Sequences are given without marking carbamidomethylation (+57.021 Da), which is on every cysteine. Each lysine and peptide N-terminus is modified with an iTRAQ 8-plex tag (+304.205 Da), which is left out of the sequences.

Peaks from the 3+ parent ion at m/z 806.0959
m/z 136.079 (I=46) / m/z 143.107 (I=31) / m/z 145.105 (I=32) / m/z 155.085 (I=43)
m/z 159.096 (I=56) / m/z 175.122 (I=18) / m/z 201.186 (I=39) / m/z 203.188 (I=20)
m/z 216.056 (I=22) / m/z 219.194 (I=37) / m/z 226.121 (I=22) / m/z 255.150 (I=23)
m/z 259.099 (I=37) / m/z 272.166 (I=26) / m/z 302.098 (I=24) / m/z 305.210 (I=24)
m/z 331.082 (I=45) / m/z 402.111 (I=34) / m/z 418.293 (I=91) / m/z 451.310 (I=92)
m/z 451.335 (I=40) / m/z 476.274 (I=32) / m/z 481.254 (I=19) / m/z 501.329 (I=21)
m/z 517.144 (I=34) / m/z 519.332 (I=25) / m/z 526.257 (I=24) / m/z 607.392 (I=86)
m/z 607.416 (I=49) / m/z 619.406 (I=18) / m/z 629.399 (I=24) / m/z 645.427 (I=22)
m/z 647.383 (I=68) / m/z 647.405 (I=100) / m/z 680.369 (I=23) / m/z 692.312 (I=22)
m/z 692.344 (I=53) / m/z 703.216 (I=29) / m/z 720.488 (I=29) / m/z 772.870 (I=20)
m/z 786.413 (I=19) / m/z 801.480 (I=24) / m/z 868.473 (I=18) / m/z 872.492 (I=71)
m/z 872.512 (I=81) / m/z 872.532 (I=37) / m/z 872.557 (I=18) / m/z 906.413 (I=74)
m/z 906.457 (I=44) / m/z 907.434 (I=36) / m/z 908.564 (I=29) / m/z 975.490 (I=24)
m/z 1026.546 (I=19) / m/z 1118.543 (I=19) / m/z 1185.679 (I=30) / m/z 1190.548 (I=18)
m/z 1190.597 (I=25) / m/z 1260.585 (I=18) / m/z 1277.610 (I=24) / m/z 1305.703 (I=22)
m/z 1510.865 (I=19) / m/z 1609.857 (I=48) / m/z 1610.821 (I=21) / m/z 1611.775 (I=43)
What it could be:
* LTQPGAPGLSGNLVDSEGFPR | 90%
Mods: only the fixed ones
Elemental formula: C99[13C]7H170N29[15N]O34
Monoisotopic mass: 2415.2701 Da
Intensity explained: 25%
Backbone bonds with an ion: 9 of 20
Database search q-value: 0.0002
From protein: Nas2 N-terminal domain-containing protein (Ahy_B03g064874, A0A445A0G2)
Ions assigned:
  175.122 y(1)
  692.344 y(6)
  1190.597 y(11)
  1277.610 y(12)
  418.293 b(1)
  647.405 b(3)
  801.480 b(5)
  872.512 b(6)
  1510.865 b(13)
  255.150 y(2)-NH3
  1260.585 y(12)-NH3
  501.329 b(2)-H2O
  629.399 b(3)-H2O
  619.406 a(3)
  226.121 PGA internal

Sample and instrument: Sample organism: Arachis hypogaea. The protease used was trypsin. The instrument in this experiment was TripleTOF 5600.